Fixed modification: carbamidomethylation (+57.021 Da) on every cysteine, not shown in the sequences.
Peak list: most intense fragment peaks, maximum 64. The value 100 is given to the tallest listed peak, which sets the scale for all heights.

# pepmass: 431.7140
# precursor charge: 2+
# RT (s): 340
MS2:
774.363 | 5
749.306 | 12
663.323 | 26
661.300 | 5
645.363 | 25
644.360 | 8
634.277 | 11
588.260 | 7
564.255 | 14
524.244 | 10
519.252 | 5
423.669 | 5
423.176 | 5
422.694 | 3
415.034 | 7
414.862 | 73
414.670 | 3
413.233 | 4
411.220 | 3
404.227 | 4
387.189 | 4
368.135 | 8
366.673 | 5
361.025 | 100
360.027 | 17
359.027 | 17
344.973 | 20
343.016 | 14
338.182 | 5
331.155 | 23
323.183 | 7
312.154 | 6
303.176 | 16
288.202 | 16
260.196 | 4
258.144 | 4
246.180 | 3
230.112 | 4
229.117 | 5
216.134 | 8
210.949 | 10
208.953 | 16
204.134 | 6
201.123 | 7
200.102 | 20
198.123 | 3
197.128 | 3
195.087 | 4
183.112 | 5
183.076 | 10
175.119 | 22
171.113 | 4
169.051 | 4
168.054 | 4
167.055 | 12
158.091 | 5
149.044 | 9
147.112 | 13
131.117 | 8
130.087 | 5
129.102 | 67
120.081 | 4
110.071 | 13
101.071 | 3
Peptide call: AQVCTQR
Probability: 0.98
Next best: -
Elemental formula: C33H59N13O12S
Calculated monoisotopic mass: 861.4127 Da
Error: +0.9 ppm
Matched intensity: 16%
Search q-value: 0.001
Precursor neutral mass: 861.413 Da
Fragment annotation:
* 175.119 = y1
* 303.176 = y2
* 404.227 = y3
* 564.255 = y4
* 663.323 = y5
* 200.102 = b2
* 158.091 = y1-NH3
* 387.189 = y6-H2O 2+
* 183.076 = b2-NH3
* 101.071 = immonium Q

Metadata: Species: Arabidopsis thaliana. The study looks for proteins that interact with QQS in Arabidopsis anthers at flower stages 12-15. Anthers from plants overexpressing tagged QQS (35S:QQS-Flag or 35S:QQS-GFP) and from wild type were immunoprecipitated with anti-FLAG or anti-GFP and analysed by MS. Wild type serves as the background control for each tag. Sample details: material: anthers; time: flower stage 12-15; genotype: QQS overexpression (35S:QQS-Flag); extract: anti-FLAG immunoprecipitation. The peptides come from proteins digested with trypsin. These are HCD spectra acquired on LTQ.